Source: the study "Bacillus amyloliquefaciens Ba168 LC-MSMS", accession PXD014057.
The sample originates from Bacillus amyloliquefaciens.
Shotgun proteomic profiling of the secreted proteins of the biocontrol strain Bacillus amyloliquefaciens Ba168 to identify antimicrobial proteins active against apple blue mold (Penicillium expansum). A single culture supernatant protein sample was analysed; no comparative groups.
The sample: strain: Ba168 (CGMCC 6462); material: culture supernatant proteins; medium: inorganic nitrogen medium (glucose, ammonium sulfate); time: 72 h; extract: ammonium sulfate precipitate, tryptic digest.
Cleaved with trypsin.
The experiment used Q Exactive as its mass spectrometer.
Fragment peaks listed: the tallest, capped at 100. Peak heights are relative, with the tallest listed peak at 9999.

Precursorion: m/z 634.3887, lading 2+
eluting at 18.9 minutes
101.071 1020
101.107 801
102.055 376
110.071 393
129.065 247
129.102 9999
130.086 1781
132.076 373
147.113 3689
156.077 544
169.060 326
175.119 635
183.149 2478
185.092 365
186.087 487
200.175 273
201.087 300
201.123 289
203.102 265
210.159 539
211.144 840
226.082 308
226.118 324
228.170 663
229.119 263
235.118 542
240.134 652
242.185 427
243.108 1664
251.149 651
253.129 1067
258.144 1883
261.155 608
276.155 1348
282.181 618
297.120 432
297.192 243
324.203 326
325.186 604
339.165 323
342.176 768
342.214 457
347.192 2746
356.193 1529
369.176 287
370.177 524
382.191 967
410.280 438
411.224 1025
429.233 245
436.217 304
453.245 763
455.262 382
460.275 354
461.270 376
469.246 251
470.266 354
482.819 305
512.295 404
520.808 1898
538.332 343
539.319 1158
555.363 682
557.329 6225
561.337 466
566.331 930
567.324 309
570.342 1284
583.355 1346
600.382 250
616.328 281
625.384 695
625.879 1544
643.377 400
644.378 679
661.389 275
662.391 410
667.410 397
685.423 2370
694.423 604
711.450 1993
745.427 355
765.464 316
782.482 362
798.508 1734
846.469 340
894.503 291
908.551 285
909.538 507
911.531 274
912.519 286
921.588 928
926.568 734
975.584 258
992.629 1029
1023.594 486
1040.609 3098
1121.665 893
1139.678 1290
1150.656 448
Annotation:
| m/z | ion |
|---|---|
| 147.11 | y1 |
| 276.16 | y2 |
| 347.19 | y3 |
| 460.28 | y4 |
| 557.33 | y5 |
| 685.42 | y6 |
| 798.51 | y7 |
| 926.57 | y8 |
| 1040.61 | y9 |
| 520.81 | y9^2+ |
| 1139.68 | y10 |
| 570.34 | y10^2+ |
| 228.17 | b2 |
| 342.21 | b3 |
| 583.36 | b5 |
| 711.45 | b6 |
| 921.59 | b8 |
| 992.63 | b9 |
| 1121.67 | b10 |
| 561.34 | b10^2+ |
| 129.10 | y1-H2O |
| 130.09 | y1-NH3 |
| 258.14 | y2-H2O |
| 539.32 | y5-H2O |
| 667.41 | y6-H2O |
| 908.55 | y8-H2O |
| 909.54 | y8-NH3 |
| 512.30 | y9-NH3^2+ |
| 210.16 | b2-H2O |
| 211.14 | b2-NH3 |
| 324.20 | b3-H2O |
| 325.19 | b3-NH3 |
| 453.25 | b4-NH3 |
| 566.33 | b5-NH3 |
| 694.42 | b6-NH3 |
| 101.11 | a1 |
| 200.18 | a2 |
| 555.36 | a5 |
| 625.38 | parent-H2O^2+ |
| 625.88 | parent-NH3^2+ |
| 201.09 | int(AE) |
| 242.19 | int(LK) |
| 243.11 | int(NQ) |
| 282.18 | int(PIA) |
| 342.18 | int(VNQ) |
| 356.19 | int(NQL) |
| 411.22 | int(PIAE) |
| 455.26 | int(VNQL) |
| 101.07 | imm Q |
| 102.06 | imm E |
Putative peptide: KVNQLKPIAEK (99%)
Mods: none | Mass error: -2.5 ppm | Explained intensity: 75% | Stretches of unproven order: none